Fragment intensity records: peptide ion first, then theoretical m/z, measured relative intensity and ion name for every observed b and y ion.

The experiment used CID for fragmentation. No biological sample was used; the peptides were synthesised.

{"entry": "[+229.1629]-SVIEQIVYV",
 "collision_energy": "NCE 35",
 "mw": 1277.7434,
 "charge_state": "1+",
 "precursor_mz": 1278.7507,
 "peakList": [[416.271,3,"b2"],[529.355,6,"b3"],[658.397,14,"b4"],[786.456,40,"b5"],[899.540,67,"b6"],[998.608,100,"b7"],[1161.672,59,"b8"]]}

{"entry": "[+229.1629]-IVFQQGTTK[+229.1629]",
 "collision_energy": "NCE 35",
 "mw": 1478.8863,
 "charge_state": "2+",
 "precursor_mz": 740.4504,
 "peakList": [[343.254,65,"b1"],[376.276,38,"y1"],[442.323,73,"b2"],[477.323,20,"y2"],[569.327,2,"y8^2"],[578.371,24,"y3"],[589.391,49,"b3"],[635.393,74,"y4"],[717.450,77,"b4"],[763.451,33,"y5"],[845.508,45,"b5"],[891.510,31,"y6"],[902.530,17,"b6"],[1003.577,16,"b7"],[1038.578,100,"y7"],[1104.625,18,"b8"],[1137.646,96,"y8"]]}

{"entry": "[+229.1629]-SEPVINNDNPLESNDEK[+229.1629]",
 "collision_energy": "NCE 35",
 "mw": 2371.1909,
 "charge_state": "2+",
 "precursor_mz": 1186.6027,
 "peakList": [[376.276,10,"y1"],[446.245,32,"b2"],[505.318,40,"y2"],[543.298,8,"b3"],[580.803,1,"y8^2"],[620.345,6,"y3"],[642.366,29,"b4"],[734.388,10,"y4"],[755.450,27,"b5"],[821.420,48,"y5"],[869.493,15,"b6"],[950.463,18,"y6"],[963.984,6,"y15^2"],[983.536,12,"b7"],[1063.547,8,"y7"],[1098.563,100,"b8"],[1160.600,69,"y8"],[1212.606,26,"b9"],[1274.643,86,"y9"],[1309.659,2,"b10"],[1389.670,11,"y10"],[1422.743,11,"b11"],[1503.712,13,"y11"],[1551.785,22,"b12"],[1617.755,25,"y12"],[1638.817,3,"b13"],[1730.839,13,"y13"],[1752.860,3,"b14"],[1829.908,1,"y14"],[1867.887,21,"b15"],[1926.961,24,"y15"],[1996.930,5,"b16"]]}

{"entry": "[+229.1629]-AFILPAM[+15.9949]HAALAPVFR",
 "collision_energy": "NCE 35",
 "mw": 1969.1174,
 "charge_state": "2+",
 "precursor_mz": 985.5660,
 "peakList": [[301.207,9,"b1"],[421.256,2,"y3"],[448.276,38,"b2"],[518.309,17,"y4"],[561.360,62,"b3"],[563.818,3,"b8^2"],[564.803,1,"y10^2"],[589.346,11,"y5"],[599.336,1,"b9^2"],[634.855,5,"b10^2"],[648.848,4,"y12^2"],[674.444,100,"b4"],[691.397,3,"b11^2"],[702.430,6,"y6"],[705.390,3,"y13^2"],[726.915,4,"b12^2"],[771.497,2,"b5"],[773.467,9,"y7"],[835.466,2,"y15^2"],[842.534,9,"b6"],[844.504,9,"y8"],[898.510,2,"b15^2"],[1126.628,3,"b8"],[1128.598,3,"y10"],[1197.665,4,"b9"],[1199.635,2,"y11"],[1268.702,3,"b10"],[1296.688,67,"y12"],[1381.786,4,"b11"],[1409.772,17,"y13"],[1452.823,9,"b12"],[1522.856,6,"y14"],[1669.925,3,"y15"],[1796.013,1,"b15"]]}

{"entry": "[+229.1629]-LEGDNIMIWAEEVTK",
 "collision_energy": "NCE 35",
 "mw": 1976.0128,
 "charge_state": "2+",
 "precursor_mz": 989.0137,
 "peakList": [[343.254,7,"b1"],[347.229,5,"y3"],[431.719,1,"y7^2"],[472.297,11,"b2"],[476.271,15,"y4"],[488.261,3,"y8^2"],[529.318,4,"b3"],[553.781,16,"y9^2"],[605.314,11,"y5"],[610.323,2,"y10^2"],[644.345,26,"b4"],[667.345,1,"y11^2"],[676.351,12,"y6"],[724.858,2,"y12^2"],[753.369,3,"y13^2"],[758.388,22,"b5"],[817.890,6,"y14^2"],[862.430,26,"y7"],[871.472,37,"b6"],[1002.513,44,"b7"],[1106.555,9,"y9"],[1115.597,100,"b8"],[1219.639,3,"y10"],[1301.676,20,"b9"],[1333.682,12,"y11"],[1372.713,15,"b10"],[1448.709,1,"y12"],[1501.756,19,"b11"],[1505.730,6,"y13"],[1630.798,16,"b12"],[1634.773,5,"y14"],[1729.867,10,"b13"],[1830.915,1,"b14"]]}

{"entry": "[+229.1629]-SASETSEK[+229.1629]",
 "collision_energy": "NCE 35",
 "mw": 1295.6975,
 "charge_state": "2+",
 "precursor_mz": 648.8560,
 "peakList": [[317.202,27,"b1"],[376.276,100,"y1"],[388.239,27,"b2"],[475.271,18,"b3"],[490.759,4,"y7^2"],[505.318,27,"y2"],[592.350,43,"y3"],[604.314,84,"b4"],[693.398,70,"y4"],[705.362,25,"b5"],[792.394,11,"b6"],[822.441,26,"y5"],[909.473,50,"y6"],[921.436,83,"b7"],[980.510,47,"y7"]]}

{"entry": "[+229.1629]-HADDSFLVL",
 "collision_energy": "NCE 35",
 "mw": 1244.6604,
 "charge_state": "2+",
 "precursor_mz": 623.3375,
 "peakList": [[231.170,4,"y2"],[438.266,3,"b2"],[451.714,16,"b6^2"],[508.256,100,"b7^2"],[557.790,64,"b8^2"],[755.352,1,"b5"],[902.421,11,"b6"],[1015.505,20,"b7"]]}

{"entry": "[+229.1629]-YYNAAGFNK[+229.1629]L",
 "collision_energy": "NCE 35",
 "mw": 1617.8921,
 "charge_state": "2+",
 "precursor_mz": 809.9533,
 "peakList": [[393.234,34,"b1"],[489.360,14,"y2"],[556.297,26,"b2"],[603.403,23,"y3"],[670.340,39,"b3"],[741.377,55,"b4"],[744.406,100,"b9^2"],[750.471,16,"y4"],[812.414,4,"b5"],[869.435,15,"b6"],[878.530,45,"y6"],[949.567,31,"y7"],[1016.504,12,"b7"],[1063.610,40,"y8"],[1130.547,10,"b8"],[1226.673,45,"y9"]]}

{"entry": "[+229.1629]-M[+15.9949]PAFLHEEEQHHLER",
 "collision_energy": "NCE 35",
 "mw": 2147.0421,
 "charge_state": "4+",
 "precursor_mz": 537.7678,
 "peakList": [[277.656,29,"y4^2"],[304.162,7,"y2"],[377.206,14,"b1"],[410.215,14,"y6^2"],[417.246,36,"y3"],[448.541,50,"y10^3"],[471.757,21,"b6^2"],[474.258,14,"b2"],[474.736,14,"y7^2"],[532.256,14,"b11^3"],[545.295,7,"b3"],[554.305,36,"y4"],[558.938,7,"y13^3"],[577.942,21,"b12^3"],[591.289,7,"y14^3"],[600.800,14,"b8^2"],[603.779,43,"y9^2"],[658.651,21,"b14^3"],[665.321,43,"b9^2"],[672.308,100,"y10^2"],[691.363,7,"y5"],[692.364,29,"b4"],[728.850,43,"y11^2"],[797.880,7,"b11^2"],[802.384,21,"y12^2"],[805.448,21,"b5"]]}

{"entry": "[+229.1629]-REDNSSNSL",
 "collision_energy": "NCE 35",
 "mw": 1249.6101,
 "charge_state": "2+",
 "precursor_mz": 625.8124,
 "peakList": [[219.134,4,"y2"],[333.177,2,"y3"],[372.696,10,"b4^2"],[386.271,15,"b1"],[416.212,10,"b5^2"],[420.209,5,"y4"],[459.728,7,"b6^2"],[507.241,11,"y5"],[515.314,13,"b2"],[516.749,76,"b7^2"],[560.265,100,"b8^2"],[630.341,12,"b3"],[736.311,2,"y7"],[744.384,5,"b4"],[831.416,3,"b5"],[918.448,4,"b6"],[1032.491,7,"b7"]]}